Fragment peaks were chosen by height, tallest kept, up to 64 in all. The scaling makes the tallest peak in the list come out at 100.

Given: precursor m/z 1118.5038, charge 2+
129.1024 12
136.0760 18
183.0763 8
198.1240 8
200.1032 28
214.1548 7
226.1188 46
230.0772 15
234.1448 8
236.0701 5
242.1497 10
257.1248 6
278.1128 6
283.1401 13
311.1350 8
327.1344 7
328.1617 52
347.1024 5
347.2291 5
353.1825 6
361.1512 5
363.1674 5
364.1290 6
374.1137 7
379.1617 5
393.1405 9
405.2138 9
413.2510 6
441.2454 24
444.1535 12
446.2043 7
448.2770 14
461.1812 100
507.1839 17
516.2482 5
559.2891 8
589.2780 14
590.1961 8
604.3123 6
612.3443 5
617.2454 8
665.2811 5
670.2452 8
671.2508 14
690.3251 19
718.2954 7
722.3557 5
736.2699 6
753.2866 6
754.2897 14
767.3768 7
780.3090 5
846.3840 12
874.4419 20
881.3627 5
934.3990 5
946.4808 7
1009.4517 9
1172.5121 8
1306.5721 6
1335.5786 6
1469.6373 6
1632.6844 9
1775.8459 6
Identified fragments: 236.0701 [y2 +GC[Carbamidomethyl]]; 364.1290 [y3 +Q]; 461.1812 [y4 +P]; 589.2780 [y5 +K]; 690.3251 [y6 +T]; 934.3990 [y8 +ED]; 1306.5721 [y11 +KDE]; 1469.6373 [y12 +Y]; 1632.6844 [y13 +Y]; 200.1032 [b2 +AQ]; 328.1617 [b3 +Q]; 441.2454 [b4 +L]; 604.3123 [b5 +Y]; 767.3768 [b6 +Y]; 347.1024 [y3-17]; 444.1535 [y4-17]; 183.0763 [b2-17]; 311.1350 [b3-17]; 413.2510 [a4]; 198.1240 [internal-PQ-28]; 214.1548 [internal-QL-28]; 226.1188 [internal-PQ]; 242.1497 [internal-QL]; 257.1248 [internal-QQ]; 283.1401 [internal-PQG]; 327.1344 [internal-YY]; 405.2138 [internal-QLY]; 136.0760 [imm Y]
Shortlist: {"AQQLYYYKDEEDTKPQGC[Carbamidomethyl]": 0.90}
PTMs: carbamidomethylation on C18 | Monoisotopic mass: 2234.9790 Da | Precursor error: +6.3 ppm | Explained intensity: 60% | Backbone bonds with an ion: 12 of 17 | Order taken from the database: A1-Q2, K8-E10, E11-D12, G17-C18

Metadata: The sample under study is from Homo sapiens. Conditions of this sample: clinical group: histologically normal; time: adult; material: monocytes; extract: basic reversed-phase peptide fractionation; method: basic reversed-phase fractionation, LTQ Orbitrap Elite; fraction: 25. Fragmentation | HCD.